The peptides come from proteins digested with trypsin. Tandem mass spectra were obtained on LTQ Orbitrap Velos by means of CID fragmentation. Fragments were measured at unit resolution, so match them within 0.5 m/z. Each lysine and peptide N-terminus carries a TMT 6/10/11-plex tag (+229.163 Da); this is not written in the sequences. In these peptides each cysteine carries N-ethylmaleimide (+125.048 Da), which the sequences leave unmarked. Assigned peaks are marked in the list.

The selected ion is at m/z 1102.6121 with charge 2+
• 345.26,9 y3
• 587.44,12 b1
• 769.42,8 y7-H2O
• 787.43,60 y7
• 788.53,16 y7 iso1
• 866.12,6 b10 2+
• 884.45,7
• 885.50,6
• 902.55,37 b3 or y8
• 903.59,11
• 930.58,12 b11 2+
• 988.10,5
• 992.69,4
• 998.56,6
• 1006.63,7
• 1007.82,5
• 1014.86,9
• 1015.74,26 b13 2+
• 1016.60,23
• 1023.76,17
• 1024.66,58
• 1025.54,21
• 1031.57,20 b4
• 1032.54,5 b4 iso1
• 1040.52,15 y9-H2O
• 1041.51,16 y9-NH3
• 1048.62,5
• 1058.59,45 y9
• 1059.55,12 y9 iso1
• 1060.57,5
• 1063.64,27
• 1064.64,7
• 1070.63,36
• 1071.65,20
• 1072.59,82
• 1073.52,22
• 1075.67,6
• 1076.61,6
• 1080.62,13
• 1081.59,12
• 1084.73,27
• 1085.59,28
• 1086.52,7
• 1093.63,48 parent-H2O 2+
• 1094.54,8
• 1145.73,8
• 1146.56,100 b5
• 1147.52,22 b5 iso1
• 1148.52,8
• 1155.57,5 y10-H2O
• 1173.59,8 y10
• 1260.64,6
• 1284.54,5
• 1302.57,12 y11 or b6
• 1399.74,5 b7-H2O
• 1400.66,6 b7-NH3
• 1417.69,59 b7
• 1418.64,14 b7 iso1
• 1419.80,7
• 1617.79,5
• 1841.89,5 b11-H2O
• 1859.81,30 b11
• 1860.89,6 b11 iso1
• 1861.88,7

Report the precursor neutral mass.
With 1.00728 as the proton mass, (m/z − 1.00728) × 2 = 2203.210 Da.

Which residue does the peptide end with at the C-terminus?
The residue is arginine (R).

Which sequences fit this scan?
{"KWEEDRDTVIEGLR": 0.99}

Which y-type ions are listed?
y3, y7, y9 and y10.

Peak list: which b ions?
b1, b4, b5, b7, b10, b11 and b13.

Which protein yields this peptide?
1-acyl-sn-glycerol-3-phosphate acyltransferase gamma (Agpat3, Q9D517), residues 147 to 160.

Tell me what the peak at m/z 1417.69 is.
Identity of m/z 1417.69: b7 - the first 7 residues (KWEEDRD), charge 1+.